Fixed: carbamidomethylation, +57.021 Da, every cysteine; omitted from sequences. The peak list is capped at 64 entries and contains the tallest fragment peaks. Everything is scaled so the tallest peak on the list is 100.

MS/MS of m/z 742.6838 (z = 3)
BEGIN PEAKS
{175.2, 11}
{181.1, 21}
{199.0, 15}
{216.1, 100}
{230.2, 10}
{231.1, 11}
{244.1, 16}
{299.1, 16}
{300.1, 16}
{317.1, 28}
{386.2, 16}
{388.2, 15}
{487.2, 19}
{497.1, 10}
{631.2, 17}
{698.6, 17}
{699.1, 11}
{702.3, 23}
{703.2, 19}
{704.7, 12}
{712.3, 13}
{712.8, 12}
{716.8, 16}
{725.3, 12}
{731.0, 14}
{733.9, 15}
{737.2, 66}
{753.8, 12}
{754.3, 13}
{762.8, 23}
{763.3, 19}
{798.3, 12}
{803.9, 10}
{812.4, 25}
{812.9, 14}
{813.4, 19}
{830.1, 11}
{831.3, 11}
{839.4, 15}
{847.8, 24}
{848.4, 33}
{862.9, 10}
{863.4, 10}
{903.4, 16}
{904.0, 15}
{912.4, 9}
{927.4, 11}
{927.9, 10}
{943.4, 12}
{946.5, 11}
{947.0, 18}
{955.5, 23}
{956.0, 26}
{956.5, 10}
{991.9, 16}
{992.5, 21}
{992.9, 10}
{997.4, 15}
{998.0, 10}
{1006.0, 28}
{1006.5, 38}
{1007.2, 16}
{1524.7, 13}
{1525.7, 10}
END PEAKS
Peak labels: y4 487.2, y4^2 244.1, y6 +GS 631.2, y7 +A 702.3, y9 +IQ 943.4, y14^2 712.3, y17^2 +AVT 847.8, y18^2 +Q 912.4, y19^2 +S 956.0, y20^2 +T 1006.0, b2 +SQ 216.1, b3 +T 317.1, b14^2 699.1, b16^2 +QA 798.3, y2-H2O 231.1, b2-NH3 199.0, b3-H2O 299.1, b3-NH3 300.1, b4-H2O 386.2, b15-H2O^2 or y15-H2O^2 753.8, y15^2 or b15^2 762.8, y16^2 or y8-H2O 812.4, b15 or y15 1524.7
First choice: SQTSQAVTGGHTQIQAGSHTET
How sure: secure
Calculated monoisotopic mass: 2225.0309 Da
Precursor error: -0.6 ppm
Protein: Cornulin (CRNN, Q9UBG3)
Taxon: Homo sapiens
Peptide ends: one end was not made by the enzyme
Order not shown by the fragments: S1-Q2, A6-T8, G9-Q13, G17-S18, H19-T22

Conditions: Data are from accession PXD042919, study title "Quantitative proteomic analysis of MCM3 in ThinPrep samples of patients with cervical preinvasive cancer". Origin (species): Homo sapiens. Experimental condition: material: cervical cytology cells (ThinPrep liquid-based sample); method: Orbitrap Fusion Lumos, DDA. The proteins were cleaved with trypsin. Low-resolution MS/MS; allow 0.5 m/z on fragment masses.